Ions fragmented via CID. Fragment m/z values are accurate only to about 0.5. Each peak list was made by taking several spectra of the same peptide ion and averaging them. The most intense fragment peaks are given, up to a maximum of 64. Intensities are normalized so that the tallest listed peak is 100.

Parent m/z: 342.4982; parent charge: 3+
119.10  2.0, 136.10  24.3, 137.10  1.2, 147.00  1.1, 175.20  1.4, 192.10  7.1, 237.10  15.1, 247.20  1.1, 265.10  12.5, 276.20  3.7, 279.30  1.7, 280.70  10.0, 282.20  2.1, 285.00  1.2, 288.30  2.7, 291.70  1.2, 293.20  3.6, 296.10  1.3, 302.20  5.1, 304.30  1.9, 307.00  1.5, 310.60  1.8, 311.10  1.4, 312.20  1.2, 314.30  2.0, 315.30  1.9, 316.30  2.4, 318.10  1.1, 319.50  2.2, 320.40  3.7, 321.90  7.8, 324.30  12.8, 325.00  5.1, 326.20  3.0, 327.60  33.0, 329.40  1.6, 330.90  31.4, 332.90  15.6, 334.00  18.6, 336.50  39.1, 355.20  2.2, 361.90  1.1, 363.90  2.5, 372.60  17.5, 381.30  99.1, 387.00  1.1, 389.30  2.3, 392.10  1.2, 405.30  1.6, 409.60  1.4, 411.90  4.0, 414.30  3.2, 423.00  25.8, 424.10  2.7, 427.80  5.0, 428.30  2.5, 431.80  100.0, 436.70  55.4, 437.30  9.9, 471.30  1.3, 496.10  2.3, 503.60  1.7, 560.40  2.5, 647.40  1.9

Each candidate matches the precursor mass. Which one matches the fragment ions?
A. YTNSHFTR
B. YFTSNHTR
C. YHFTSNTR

Option A: YTNSHFTR. Matched fragment ions of the b and y series: 11 for A, 5 for B and 3 for C.

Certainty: 0.99
Fragment matches: 276.20 = y(2)+ | 560.40 = y(4)+ | 280.70 = y(4)++ | 324.30 = y(5)++ | 381.30 = y(6)++ | 431.80 = y(7)++ | 265.10 = b(2)+ | 302.20 = b(5)++ | 237.10 = a(2)+ | 372.60 = y(6)-H2O++ or y(6)-NH3++ | 423.00 = y(3)+ or y(7)-H2O++ | 336.50 = p-H2O+++ | 136.10 = immonium Y